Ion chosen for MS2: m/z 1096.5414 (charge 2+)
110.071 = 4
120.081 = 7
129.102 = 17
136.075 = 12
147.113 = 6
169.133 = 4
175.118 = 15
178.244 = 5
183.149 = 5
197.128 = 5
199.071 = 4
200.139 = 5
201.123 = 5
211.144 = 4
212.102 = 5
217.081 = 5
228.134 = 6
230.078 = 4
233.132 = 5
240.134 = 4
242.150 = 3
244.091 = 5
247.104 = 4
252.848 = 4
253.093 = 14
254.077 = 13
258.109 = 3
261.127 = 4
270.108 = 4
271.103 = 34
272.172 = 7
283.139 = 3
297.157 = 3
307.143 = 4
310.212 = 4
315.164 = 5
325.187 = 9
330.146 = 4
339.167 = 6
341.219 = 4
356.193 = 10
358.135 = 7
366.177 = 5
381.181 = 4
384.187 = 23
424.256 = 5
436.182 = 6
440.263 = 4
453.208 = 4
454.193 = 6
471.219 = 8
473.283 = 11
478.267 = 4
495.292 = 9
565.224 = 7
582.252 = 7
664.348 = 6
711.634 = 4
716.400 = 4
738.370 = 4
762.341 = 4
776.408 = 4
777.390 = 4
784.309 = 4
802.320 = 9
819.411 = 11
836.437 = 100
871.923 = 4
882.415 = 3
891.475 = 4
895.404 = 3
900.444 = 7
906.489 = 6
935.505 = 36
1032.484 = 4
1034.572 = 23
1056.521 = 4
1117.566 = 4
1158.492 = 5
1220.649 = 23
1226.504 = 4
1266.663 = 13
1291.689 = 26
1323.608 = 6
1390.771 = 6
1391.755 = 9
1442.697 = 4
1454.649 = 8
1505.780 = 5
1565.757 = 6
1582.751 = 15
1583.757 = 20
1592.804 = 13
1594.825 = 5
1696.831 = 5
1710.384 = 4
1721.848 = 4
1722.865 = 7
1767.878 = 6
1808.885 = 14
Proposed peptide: [Acetyl]-NNLSESDVAWVVPHEANLR
Certainty: good, 85%
Modified residues: acetylation on the N-terminus
Elemental formula: C95H146N28O32
Calculated mass: 2191.0658 Da
Bond coverage: 13 of 18
Neutral mass: 2191.068 Da
Order not shown by the fragments: N1-N2, P13-E15, A16-L18
Fragment matches: y7+ (836.437) | y8+ (935.505) | b2+ (271.103) | y11+ (1291.689) | y10+ (1220.649) | y9+ (1034.572) | b3+ (384.187) | y1+ (175.118) | y16+ (1808.885) | b2-H2O+ (253.093) | b2-NH3+ (254.077) | y14+ (1592.804) | y7-NH3+ (819.411) | y4+ (473.283) | a3+ (356.193) | b7+ (802.320) | b4+ (471.219) | y15+ 13C (1722.865) | b5-H2O+ (582.252) | int(NL) (228.134) | b4-NH3+ (454.193) | int(VP) (197.128) | y13+ (1505.780) | b3-H2O+ (366.177) | int(SE) (217.081) | int(NLS) (315.164) | int(NL-CO) (200.139) | int(LS) (201.123) | int(VP-CO) (169.133) | y15+ (1721.848) | b4-H2O+ (453.208) | imm H (110.071) | int(SE-H2O) (199.071) | b7-H2O+ (784.309) | int(NLS-H2O) (297.157)

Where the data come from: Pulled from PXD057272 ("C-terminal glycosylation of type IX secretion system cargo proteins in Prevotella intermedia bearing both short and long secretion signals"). The sample was taken from Prevotella intermedia ATCC 25611 = DSM 20706. Conditions of this sample: strain: ATCC 25611; medium: brain-heart infusion and tryptic soy broth with hemin, vitamin K and cysteine; time: 24 h growth. The sample was digested using trypsin. For these measurements the instrument was Orbitrap Fusion Lumos.